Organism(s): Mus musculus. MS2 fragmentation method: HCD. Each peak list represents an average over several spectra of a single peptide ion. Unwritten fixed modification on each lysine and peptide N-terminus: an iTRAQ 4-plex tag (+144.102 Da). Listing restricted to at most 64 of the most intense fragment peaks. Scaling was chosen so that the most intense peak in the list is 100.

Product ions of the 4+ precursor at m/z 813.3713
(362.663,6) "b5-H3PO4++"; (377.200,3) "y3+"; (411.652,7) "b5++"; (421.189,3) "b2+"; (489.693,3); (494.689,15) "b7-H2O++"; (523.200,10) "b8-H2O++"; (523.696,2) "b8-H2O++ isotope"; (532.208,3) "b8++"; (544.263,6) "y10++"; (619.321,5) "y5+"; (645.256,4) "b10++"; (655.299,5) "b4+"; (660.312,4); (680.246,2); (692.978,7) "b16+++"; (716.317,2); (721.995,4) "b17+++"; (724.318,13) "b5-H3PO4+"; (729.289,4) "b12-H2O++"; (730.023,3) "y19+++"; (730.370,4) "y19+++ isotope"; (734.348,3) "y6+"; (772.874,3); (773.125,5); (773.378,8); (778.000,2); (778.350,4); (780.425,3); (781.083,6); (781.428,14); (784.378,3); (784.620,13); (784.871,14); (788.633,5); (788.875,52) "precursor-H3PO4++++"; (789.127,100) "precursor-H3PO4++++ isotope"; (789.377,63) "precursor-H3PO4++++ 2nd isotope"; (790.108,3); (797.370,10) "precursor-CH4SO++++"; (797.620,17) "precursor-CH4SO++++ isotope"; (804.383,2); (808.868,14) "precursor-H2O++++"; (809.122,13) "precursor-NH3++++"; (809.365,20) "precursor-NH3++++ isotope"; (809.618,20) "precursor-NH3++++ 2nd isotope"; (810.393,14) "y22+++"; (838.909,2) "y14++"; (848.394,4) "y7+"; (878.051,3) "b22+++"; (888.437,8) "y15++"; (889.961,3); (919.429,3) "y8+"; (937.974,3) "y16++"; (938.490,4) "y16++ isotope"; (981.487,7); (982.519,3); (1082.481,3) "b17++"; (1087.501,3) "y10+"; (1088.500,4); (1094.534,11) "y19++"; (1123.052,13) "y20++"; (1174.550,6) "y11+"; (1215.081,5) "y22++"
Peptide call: EM[Oxidation]PHS[Phospho]PSGPESVVKDDSPAANDLEMAR
P(correct): 98%
Formula: C126[13C]6H213N36[15N]2O51PS2; Theoretical neutral mass: 3249.4563 Da; Backbone bonds with an ion: 16 of 26; Organism: Mus musculus; Order not fixed by the main ion series: E1-M2, P3-H4, P6-S7, P9-E10, K14-D16, P18-A19, L23-E24, M25-R27